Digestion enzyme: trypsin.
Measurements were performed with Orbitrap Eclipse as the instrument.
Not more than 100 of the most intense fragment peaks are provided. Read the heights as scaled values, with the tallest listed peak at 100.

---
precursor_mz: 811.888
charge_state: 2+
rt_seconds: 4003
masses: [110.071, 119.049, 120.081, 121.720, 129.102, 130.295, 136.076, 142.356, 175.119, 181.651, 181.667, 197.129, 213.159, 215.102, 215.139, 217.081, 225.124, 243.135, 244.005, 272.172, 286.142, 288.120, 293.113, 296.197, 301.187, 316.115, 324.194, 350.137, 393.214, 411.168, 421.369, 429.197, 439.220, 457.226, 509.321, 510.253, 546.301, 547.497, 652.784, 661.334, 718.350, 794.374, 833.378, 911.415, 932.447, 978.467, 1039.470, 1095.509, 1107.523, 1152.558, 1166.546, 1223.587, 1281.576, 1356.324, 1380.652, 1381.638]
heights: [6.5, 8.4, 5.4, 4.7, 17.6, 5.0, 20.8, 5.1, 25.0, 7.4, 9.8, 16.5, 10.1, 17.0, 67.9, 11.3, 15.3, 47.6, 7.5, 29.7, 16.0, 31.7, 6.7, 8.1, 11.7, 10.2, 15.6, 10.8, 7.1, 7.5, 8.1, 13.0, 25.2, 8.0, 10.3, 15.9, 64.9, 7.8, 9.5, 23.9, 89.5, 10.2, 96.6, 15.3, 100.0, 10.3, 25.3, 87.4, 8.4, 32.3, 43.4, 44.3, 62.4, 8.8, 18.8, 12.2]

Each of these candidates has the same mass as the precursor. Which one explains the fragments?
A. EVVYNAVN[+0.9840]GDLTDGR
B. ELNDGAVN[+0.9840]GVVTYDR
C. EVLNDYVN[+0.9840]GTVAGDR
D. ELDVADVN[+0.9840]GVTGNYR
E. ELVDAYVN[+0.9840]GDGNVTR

E (ELVDAYVN[+0.9840]GDGNVTR).

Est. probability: 99%
Fragment annotation: 136.076 is imm(Y) | 175.119 is y1 | 213.159 is internal LV | 215.102 is internal VD | 215.139 is a2 | 225.124 is b2-H2O | 243.135 is b2 | 286.142 is internal VDA | 324.194 is b3-H2O | 350.137 is internal DAY | 439.220 is b4-H2O | 457.226 is b4 | 510.253 is b5-H2O | 546.301 is y5 | 661.334 is y6 | 718.350 is y7 | 833.378 is y8 | 932.447 is y9 | 1095.509 is y10 | 1166.546 is y11 | 1281.576 is y12 | 1380.652 is y13